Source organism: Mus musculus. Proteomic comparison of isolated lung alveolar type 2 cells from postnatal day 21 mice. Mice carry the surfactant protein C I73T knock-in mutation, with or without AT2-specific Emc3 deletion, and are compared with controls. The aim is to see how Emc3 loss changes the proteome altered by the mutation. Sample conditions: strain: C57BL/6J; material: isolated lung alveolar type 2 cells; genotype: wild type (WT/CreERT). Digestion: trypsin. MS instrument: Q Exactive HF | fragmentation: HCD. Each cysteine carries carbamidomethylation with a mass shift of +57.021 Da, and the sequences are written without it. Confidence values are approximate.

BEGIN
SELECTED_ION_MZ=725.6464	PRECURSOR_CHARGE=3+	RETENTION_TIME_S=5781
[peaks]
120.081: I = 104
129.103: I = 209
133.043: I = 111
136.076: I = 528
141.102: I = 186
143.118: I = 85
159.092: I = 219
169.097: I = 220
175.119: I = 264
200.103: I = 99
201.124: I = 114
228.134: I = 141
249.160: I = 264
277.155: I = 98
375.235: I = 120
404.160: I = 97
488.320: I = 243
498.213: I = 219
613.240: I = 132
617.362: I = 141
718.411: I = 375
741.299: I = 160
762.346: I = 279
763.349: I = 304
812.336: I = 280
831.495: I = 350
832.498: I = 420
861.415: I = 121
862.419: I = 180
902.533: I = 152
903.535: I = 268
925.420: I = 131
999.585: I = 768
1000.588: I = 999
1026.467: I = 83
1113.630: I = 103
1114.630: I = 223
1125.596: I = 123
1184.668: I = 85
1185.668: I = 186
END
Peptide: YIFEGSCEYTLAQDYCR [confident, 99%]
Modifications: only the fixed ones
Chemical formula: C95H135N23O32S2
Calculated monoisotopic mass: 2173.9085 Da
Explained intensity: 26%
Bond coverage: 8 of 16
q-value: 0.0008
Species: Mus musculus
Observed mass: 2173.917 Da
Residues whose order the peaks leave open: Y1-I2, F3-Y9, Y15-C16
Peak annotations:
- Imm-F, 120.081
- Imm-C(cam), 133.043
- Imm-Y, 136.076
- y1, 175.119
- a2, 249.160
- b2, 277.155
- y3, 498.213
- y4, 613.240
- y5, 741.299
- y6, 812.336
- y7, 925.420
- y8, 1026.467